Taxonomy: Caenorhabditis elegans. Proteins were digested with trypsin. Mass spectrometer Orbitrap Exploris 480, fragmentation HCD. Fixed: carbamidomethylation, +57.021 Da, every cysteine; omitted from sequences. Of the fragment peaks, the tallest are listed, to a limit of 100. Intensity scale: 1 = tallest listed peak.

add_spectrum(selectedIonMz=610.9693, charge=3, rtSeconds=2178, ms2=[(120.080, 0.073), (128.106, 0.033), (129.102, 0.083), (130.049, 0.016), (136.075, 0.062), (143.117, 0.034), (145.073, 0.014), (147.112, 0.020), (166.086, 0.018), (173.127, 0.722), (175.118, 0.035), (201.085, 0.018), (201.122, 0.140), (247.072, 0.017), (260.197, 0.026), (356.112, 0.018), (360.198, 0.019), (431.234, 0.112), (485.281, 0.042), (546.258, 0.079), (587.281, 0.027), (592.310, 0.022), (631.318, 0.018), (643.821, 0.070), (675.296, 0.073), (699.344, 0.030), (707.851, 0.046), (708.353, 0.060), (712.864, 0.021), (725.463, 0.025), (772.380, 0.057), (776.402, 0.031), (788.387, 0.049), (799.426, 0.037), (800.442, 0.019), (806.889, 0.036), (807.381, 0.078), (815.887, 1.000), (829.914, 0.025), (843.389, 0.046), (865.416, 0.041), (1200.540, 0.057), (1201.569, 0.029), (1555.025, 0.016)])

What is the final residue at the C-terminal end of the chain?
Arginine (R).

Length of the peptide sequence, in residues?
It has 16 residues.

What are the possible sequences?
TVSEQLRNDLEDAANR
Match probability: 99%

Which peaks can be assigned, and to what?
175.118	y1
360.198	y3
431.234	y4
546.258	y5
675.296	y6
788.387	y7
587.281	y10++
643.821	y11++
707.851	y12++
772.380	y13++
815.887	y14++
865.416	y15++
201.122	b2
699.344	y12-NH3++
806.889	y14-H2O++
807.381	y14-NH3++
173.127	a2
708.353	y12++ 13C